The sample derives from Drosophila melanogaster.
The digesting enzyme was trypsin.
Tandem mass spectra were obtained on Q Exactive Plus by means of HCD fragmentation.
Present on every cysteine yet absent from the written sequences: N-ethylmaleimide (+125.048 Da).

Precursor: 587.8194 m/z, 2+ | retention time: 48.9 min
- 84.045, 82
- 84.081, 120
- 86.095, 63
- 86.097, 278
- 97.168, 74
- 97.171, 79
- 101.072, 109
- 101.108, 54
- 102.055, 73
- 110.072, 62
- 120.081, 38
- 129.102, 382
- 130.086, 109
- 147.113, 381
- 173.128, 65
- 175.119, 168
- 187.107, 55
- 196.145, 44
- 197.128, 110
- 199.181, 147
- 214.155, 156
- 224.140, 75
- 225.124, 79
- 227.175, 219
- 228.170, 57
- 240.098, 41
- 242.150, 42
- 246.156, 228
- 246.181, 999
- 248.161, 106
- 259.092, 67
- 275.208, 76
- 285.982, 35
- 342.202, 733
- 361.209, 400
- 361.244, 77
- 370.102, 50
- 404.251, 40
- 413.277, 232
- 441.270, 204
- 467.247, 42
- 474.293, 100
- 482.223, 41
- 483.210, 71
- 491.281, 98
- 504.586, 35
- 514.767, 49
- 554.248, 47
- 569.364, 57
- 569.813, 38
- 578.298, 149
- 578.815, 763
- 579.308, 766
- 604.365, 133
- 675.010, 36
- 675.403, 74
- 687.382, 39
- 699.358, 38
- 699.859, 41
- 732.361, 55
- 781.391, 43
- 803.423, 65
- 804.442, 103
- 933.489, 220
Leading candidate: QLEEALSEKK
Reliability: 0.99
Modifications: none
Theoretical neutral mass: 1173.6241 Da
Precursor mass error: +0.1 ppm
Bonds covered: 8 of 9
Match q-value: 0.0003
Organism: Drosophila melanogaster
What each peak is: 84.05 immonium E-H2O, 84.08 immonium K-NH3, 86.10 immonium L/I, 101.07 a1, 101.11 immonium K, 102.06 immonium E, 129.10 y1-H2O, 130.09 y1-NH3, 147.11 y1, 214.16 a2, 224.14 b2-H2O, 225.12 b2-NH3, 242.15 b2, 275.21 y2, 404.25 y3, 467.25 y8^2+, 482.22 b4-H2O, 483.21 b4-NH3, 491.28 y4, 514.77 b9^2+, 554.25 b5-NH3, 578.82 prec-H2O^2+, 579.31 prec-NH3^2+, 604.37 y5, 675.40 y6, 804.44 y7, 933.49 y8